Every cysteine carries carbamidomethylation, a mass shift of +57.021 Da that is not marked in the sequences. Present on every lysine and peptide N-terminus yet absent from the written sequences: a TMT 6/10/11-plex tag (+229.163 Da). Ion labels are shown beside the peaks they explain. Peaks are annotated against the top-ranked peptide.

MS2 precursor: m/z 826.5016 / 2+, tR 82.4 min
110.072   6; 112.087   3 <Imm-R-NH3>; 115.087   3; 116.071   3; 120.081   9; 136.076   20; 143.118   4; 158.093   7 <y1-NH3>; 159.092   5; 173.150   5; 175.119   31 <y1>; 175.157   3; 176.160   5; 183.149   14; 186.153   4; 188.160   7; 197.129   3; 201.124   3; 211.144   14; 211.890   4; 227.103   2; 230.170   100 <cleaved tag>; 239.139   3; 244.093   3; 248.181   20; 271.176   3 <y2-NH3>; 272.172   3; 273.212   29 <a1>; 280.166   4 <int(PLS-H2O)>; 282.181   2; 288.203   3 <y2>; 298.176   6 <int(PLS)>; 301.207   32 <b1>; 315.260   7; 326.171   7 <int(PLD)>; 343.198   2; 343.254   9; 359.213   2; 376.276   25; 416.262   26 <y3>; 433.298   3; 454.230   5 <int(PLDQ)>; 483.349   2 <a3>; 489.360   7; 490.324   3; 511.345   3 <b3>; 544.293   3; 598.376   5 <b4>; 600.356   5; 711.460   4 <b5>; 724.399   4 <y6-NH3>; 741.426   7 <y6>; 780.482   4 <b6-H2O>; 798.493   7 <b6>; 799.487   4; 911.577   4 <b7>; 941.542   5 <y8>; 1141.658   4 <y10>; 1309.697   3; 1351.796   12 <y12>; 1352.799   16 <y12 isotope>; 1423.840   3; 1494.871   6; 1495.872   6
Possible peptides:
1. APLSLSLPLDQLR (confidence 99%)
Modifications: only the fixed ones
Chemical formula: C72[13C]4H131N18[15N]O21
Theoretical neutral mass: 1650.9871 Da
Precursor mass error: +0.9 ppm
Explained intensity: 58%
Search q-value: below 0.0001
From protein: Histidine biosynthesis bifunctional protein HisIE (hisI, Q31LP4)
Location: 2-14
Protein's organism: Synechococcus elongatus
Neutral mass: 1650.989 Da
Order not shown by the fragments: P2-L3, P8-D10

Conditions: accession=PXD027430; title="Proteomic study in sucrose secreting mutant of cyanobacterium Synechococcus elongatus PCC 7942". The biological material was derived from Synechococcus elongatus PCC 7942 = FACHB-805. Experimental condition: strain: PCC 7942. Enzyme: trypsin. Acquisition was done on Q Exactive HF.